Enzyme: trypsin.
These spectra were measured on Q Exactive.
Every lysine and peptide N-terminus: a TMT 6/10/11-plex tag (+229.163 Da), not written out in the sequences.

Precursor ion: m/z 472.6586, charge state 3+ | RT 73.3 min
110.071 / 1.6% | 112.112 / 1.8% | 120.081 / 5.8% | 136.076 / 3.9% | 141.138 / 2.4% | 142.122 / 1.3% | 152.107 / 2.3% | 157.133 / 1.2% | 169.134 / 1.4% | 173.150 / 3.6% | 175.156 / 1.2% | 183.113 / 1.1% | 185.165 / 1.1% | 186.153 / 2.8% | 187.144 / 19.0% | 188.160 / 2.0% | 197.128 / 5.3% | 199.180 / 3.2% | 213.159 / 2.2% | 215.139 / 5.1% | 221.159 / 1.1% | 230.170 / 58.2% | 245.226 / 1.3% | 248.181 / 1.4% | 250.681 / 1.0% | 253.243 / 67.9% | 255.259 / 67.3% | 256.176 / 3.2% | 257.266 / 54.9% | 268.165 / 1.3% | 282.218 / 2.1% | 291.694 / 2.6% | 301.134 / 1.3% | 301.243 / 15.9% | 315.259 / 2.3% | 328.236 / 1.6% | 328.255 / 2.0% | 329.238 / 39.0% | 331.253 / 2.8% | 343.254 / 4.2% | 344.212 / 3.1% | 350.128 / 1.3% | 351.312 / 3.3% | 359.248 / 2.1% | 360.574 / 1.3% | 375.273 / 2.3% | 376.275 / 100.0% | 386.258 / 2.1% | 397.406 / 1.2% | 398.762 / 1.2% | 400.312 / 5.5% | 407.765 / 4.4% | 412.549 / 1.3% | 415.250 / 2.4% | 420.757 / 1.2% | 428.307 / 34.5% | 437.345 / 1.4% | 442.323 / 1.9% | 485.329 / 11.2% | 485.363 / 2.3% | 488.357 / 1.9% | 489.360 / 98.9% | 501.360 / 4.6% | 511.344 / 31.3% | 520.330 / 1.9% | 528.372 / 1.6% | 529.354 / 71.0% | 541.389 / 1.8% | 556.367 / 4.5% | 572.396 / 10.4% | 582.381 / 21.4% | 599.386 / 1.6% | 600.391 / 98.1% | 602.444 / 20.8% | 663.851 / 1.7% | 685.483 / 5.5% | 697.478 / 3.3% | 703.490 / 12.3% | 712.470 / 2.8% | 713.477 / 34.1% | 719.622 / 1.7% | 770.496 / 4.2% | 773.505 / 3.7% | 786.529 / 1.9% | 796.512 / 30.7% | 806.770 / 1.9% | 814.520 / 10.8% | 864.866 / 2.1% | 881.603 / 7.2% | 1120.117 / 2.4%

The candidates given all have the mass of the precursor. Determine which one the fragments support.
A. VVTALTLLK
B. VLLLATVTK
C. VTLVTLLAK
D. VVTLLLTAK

Option A. Matched ions (b and y): 10 for A, 3 for B, 2 for C and 4 for D.

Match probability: 99%
Peak annotations: 376.275 is y1, 489.360 is y2, 602.444 is y3, 703.490 is y4, 329.238 is b1, 428.307 is b2, 529.354 is b3, 600.391 is b4, 713.477 is b5, 814.520 is b6, 359.248 is y1-NH3, 685.483 is y4-H2O, 511.344 is b3-H2O, 582.381 is b4-H2O, 796.512 is b6-H2O, 301.243 is a1, 400.312 is a2, 501.360 is a3, 572.396 is a4, 786.529 is a6, 187.144 is LT-CO internal, 197.128 is LT-H2O internal, 215.139 is LT internal, 230.170 is cleaved tag